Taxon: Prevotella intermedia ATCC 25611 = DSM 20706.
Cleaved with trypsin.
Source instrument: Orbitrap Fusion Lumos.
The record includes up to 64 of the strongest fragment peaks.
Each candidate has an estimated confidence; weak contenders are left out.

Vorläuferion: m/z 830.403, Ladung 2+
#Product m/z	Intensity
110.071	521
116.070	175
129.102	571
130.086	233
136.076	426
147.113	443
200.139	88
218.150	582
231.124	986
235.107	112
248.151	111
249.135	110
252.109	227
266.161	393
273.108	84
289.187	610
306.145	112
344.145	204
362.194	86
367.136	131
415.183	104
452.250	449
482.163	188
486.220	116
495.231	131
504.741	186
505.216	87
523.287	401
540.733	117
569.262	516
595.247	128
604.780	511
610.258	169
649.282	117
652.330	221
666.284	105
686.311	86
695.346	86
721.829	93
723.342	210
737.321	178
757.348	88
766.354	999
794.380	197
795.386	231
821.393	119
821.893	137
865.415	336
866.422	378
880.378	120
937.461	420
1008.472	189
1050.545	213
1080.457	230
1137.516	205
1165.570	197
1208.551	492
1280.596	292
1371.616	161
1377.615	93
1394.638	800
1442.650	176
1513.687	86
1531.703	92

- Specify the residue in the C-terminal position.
  Lysine, written K.

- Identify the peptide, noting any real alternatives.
  KHNDEIAAQ(+0.98)EAYAAK
Match probability: 95%

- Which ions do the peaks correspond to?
  y(14)²⁺ at 766.354 | y(13) at 1394.638 | y(3) at 289.187 | y(2) at 218.150 | y(1)-H2O at 129.102 | imm. H at 110.071 | b(10)²⁺ at 569.262 | b(11)²⁺ at 604.780 | b(11) at 1208.551 | y(4) at 452.250 | y(1) at 147.113 | imm. Y at 136.076 | y(5) at 523.287 | b(2) at 266.161 | y(12) at 1280.596 | y(1)-NH3 at 130.086 | internal HN at 252.109 | y(6) at 652.330 | b(10) at 1137.516 | y(11) at 1165.570 | b(9) at 1008.472 | b(9)²⁺ at 504.741 | b(13) at 1442.650 | b(12) at 1371.616 | parent-NH3²⁺ at 821.893 | b(4) at 495.231 | internal HND at 367.136 | parent-H2O²⁺ at 821.393 | internal AY at 235.107 | internal AYA at 306.145 | b(2)-H2O at 248.151 | b(2)-NH3 at 249.135 | y(13)-NH3 at 1377.615 | b(13)²⁺ at 721.829 | y(14) at 1531.703 | b(14)²⁺ at 757.348 | y(2)-H2O at 200.139 | b(12)²⁺ at 686.311 | b(3)-H2O at 362.194 | b(14) at 1513.687

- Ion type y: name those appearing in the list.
  y1, y2, y3, y4, y5, y6, y11, y12, y13 and y14.

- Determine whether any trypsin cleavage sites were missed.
  Yes, 1: after K1.